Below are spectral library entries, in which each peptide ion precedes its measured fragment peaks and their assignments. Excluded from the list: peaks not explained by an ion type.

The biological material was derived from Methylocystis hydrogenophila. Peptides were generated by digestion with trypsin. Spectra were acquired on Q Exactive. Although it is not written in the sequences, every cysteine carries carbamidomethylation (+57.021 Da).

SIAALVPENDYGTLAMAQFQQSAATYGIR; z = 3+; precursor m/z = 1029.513
(256.165 3301) (int(IAA))
(272.161 4745) (b3)
(325.188 8849) (b4-H2O)
(343.198 9079) (b4)
(345.225 5583) (y3)
(355.234 2062) (int(AALV))
(428.288 2749) (a5)
(438.271 10000) (b5-H2O)
(456.174 3810) (int(PEND))
(456.280 8290) (b5)
(508.288 3859) (y4)
(537.339 4637) (b6-H2O)
(555.350 4829) (b6)
(609.337 5324) (y5)
(680.375 5743) (y6)
(751.412 4735) (y7)
(838.442 8555) (y8)
(966.499 7048) (y9)
(1094.562 8604) (y10)
(1096.534 2006) (y20++)
(1241.629 9386) (y11)
(1258.090 2446) (y23-NH3++)
(1266.598 4456) (y23++)
(1369.690 5258) (y12)
(1440.725 6762) (y13)
(1571.761 4211) (y14)
(1642.800 5007) (y15)
(1755.872 1820) (y16)
(1913.948 1728) (y18)
Posterior probability: 0.99

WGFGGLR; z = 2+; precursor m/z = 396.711
(86.097 487) (Imm-L/I)
(112.088 148) (Imm-R-NH3)
(120.081 1323) (Imm-F)
(158.093 334) (y1-NH3)
(159.092 9688) (Imm-W)
(175.119 1495) (y1)
(244.108 1670) (b2)
(275.159 241) (y5++)
(328.197 156) (y3-NH3)
(345.225 406) (y3)
(385.217 493) (y4-NH3)
(388.198 5688) (precursor-NH3++)
(402.245 4812) (y4)
(532.287 274) (y5-NH3)
(549.314 4519) (y5)
(589.309 416) (y6-NH3)
(606.335 10000) (y6)
Posterior probability: 0.99

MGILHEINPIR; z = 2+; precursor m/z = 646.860
(104.053 900) (Imm-M)
(110.072 2969) (Imm-H)
(171.113 413) (int(GI))
(175.119 3204) (y1)
(189.069 2950) (b2)
(223.156 501) (int(LH-CO))
(251.150 1418) (int(LH))
(267.109 776) (int(HE))
(274.159 1030) (a3)
(284.197 407) (int(GIL))
(302.153 6411) (b3)
(368.229 612) (y3-NH3)
(380.193 808) (int(LHE))
(385.255 2148) (y3)
(387.242 713) (a4)
(415.237 441) (b4)
(439.746 9398) (y7++)
(496.288 4198) (y8++)
(499.299 2122) (y4)
(524.303 1431) (a5)
(552.297 1538) (b5)
(552.831 873) (y9++)
(581.341 2141) (y10++)
(612.383 4671) (y5)
(637.858 791) (precursor-H2O++)
(681.339 1705) (b6)
(741.425 8634) (y6)
(794.422 788) (b7)
(878.484 10000) (y7)
(908.465 994) (b8)
(991.569 2953) (y8)
(1161.671 505) (y10)
Posterior probability: 0.99

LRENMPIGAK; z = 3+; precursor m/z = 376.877
(84.081 1323) (Imm-K-NH3)
(86.097 1213) (Imm-L/I)
(104.053 6323) (Imm-M)
(129.102 2008) (y1-H2O)
(130.086 1131) (y1-NH3)
(147.113 2252) (y1)
(183.149 2437) (int(PI-CO))
(211.144 782) (int(PI))
(218.150 812) (y2)
(243.158 2734) (y5++)
(253.166 621) (b2-NH3)
(268.166 1290) (int(PIG))
(275.171 5229) (y3)
(339.202 1338) (int(PIGA))
(388.255 2793) (y4)
(399.235 598) (b3)
(485.309 7085) (y5)
(513.278 10000) (b4)
(616.324 2030) (a5)
(644.319 1985) (b5)
Posterior probability: 0.99

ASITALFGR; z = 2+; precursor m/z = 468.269
(86.097 10000) (Imm-L/I)
(120.081 171) (Imm-F)
(131.082 801) (a2)
(145.097 207) (int(TA-CO))
(158.093 207) (y1-NH3)
(159.076 1104) (b2)
(173.092 402) (int(TA))
(173.129 848) (int(SI-CO))
(175.119 528) (y1)
(187.144 641) (int(IT-CO))
(197.129 212) (int(IT-H2O))
(201.124 274) (int(SI))
(215.140 749) (int(IT))
(232.140 526) (y2)
(254.150 1403) (b3-H2O)
(268.166 222) (int(ITA-H2O))
(272.160 154) (b3)
(284.161 284) (int(SIT-H2O))
(286.177 254) (int(ITA))
(302.171 252) (int(SIT))
(355.198 469) (b4-H2O)
(362.182 334) (y3-NH3)
(373.208 530) (b4)
(379.209 1521) (y3)
(423.745 325) (y8-H2O++)
(426.236 238) (b5-H2O)
(492.293 2529) (y4)
(563.330 3679) (y5)
(664.378 6768) (y6)
(777.461 1121) (y7)
(864.496 217) (y8)
Posterior probability: 0.99

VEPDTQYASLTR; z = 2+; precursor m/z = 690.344
(102.055 503) (Imm-E)
(136.076 376) (Imm-Y)
(175.119 905) (y1)
(185.092 1002) (int(PD-CO))
(201.123 4050) (a2)
(213.087 2864) (int(PD))
(229.118 2330) (b2)
(230.113 426) (int(TQ))
(276.167 394) (y2)
(314.134 1384) (int(PDT))
(389.250 352) (y3)
(442.193 1069) (int(PDTQ))
(476.283 1370) (y4)
(547.320 2710) (y5)
(567.283 3198) (y10-H2O++)
(576.288 10000) (y10++)
(605.256 384) (int(PDTQY))
(710.383 3909) (y6)
(838.442 1759) (y7)
(939.489 3367) (y8)
(1054.517 2380) (y9)
(1151.568 5850) (y10)
Posterior probability: 0.99